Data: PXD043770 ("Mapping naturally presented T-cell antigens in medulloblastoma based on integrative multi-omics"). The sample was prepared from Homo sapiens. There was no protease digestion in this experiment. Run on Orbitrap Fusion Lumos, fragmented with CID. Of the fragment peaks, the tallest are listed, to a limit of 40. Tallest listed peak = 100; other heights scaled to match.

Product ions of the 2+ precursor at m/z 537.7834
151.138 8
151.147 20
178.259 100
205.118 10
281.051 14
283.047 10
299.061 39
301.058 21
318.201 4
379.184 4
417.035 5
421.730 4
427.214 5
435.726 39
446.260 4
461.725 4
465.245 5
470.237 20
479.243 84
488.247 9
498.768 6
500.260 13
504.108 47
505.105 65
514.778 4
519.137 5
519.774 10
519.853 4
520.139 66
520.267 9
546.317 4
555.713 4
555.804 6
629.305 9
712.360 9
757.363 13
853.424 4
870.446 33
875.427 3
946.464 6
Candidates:
1. KAYHEQLSV, probability 99%
Molecular formula: C48H75N13O15
Monoisotopic mass: 1073.5506 Da
Error: +1.6 ppm
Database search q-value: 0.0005
Neutral mass: 1073.552 Da
Stretches of unproven order: none
Ions assigned: 205.118: y2, 318.201: y3, 379.184: b6(2+), 427.214: b7-NH3(2+), 435.726: b7(2+), 446.260: y4, 470.237: b8-H2O(2+), 479.243: b8(2+), 500.260: b4, 629.305: b5, 712.360: y6, 757.363: b6, 853.424: b7-NH3, 870.446: b7, 875.427: y7, 946.464: y8